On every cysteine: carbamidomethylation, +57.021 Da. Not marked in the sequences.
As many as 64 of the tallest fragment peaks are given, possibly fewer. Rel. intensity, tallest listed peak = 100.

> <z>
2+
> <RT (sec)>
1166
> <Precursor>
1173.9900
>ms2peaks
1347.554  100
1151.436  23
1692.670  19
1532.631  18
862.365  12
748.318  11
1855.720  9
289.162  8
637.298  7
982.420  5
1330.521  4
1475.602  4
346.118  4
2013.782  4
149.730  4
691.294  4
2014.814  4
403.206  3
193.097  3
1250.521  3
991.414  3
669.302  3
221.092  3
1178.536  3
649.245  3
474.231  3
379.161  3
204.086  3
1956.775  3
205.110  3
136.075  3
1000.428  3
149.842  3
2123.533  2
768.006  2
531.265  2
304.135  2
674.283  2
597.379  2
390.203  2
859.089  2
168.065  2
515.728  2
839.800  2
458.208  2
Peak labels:
m/z 289.162: y3
m/z 403.206: y4
m/z 531.265: y5
m/z 691.294: y6
m/z 748.318: y7
m/z 862.365: y8
m/z 991.414: y9
m/z 1151.436: y10
m/z 1250.521: y11
m/z 1347.554: y12
m/z 674.283: y12^2+
m/z 1475.602: y13
m/z 1532.631: y14
m/z 1692.670: y15
m/z 1855.720: y16
m/z 1956.775: y17
m/z 2013.782: y18
m/z 221.092: b2
m/z 1000.428: b9
m/z 1330.521: y12-17
m/z 474.231: b5-18
m/z 637.298: b6-18
m/z 982.420: b9-18
m/z 1178.536: b11-18
m/z 193.097: a2
m/z 346.118: internal CGQ
m/z 136.075: immonium Y
Best match: GYIGTYCGQPVCENGCQNGGR [very strong]
Precursor mass error: +3.3 ppm | Share of listed intensity explained: 86% | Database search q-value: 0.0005 | Source protein: Fibrillin-2 (FBN2, P35556) | Measured neutral mass: 2345.965 Da | Order taken from the database: G1-Y2, G19-R21

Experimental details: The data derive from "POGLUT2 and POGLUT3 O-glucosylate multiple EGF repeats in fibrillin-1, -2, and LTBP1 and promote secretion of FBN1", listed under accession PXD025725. The sample is from Homo sapiens. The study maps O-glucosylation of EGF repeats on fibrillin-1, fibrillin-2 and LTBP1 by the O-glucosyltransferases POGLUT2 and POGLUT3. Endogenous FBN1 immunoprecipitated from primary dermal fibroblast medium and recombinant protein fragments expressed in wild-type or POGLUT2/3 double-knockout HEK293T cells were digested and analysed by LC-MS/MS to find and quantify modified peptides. Enzyme: trypsin. The peptide ions were fragmented by HCD; the mass spectrometer was Q Exactive.